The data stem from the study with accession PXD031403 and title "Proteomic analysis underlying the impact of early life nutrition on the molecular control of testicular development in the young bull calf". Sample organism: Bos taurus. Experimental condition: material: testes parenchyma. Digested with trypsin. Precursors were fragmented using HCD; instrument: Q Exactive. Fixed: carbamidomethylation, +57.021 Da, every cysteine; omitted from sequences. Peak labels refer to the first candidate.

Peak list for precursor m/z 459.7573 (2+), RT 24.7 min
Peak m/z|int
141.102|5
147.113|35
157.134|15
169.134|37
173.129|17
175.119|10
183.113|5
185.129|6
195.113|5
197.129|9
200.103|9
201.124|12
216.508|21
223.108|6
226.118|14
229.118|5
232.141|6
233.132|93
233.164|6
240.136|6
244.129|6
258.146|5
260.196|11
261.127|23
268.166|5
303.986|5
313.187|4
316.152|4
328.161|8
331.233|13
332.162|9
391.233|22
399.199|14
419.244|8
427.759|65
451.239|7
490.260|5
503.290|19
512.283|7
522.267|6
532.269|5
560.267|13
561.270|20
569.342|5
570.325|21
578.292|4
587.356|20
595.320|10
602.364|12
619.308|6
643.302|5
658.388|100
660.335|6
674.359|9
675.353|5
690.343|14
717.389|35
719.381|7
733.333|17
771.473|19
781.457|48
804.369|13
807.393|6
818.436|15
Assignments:
ion	m/z
y1 +K	147.113
y2 +I	260.196
y3 +A	331.233
y5 +QQ	587.356
y6 +A	658.388
y7 +L	771.473
b2 +M(ox)L	261.127
b3 +A	332.162
y5-NH3	570.325
b2-CH4SO	197.129
b3-CH4SO	268.166
b6-CH4SO	595.320
a2	233.132
precursor-CH4SO++	427.759
precursor-NH3++	451.239
internal-LAQ	313.187
internal-AQQ	328.161
internal-AQQA	399.199
Candidates, best first:
- M(ox)LAQQAIK (0.99)
Mods: oxidation on M1
Elemental formula: C39H71N11O12S
Theoretical neutral mass: 917.5004 Da
Error: -0.4 ppm
From protein: Dolichyl-diphosphooligosaccharide--protein glycosyltransferase subunit 2 (RPN2, Q3SZI6)
Protein positions: 620-627
Protein's organism: Bos taurus
Observed mass: 917.500 Da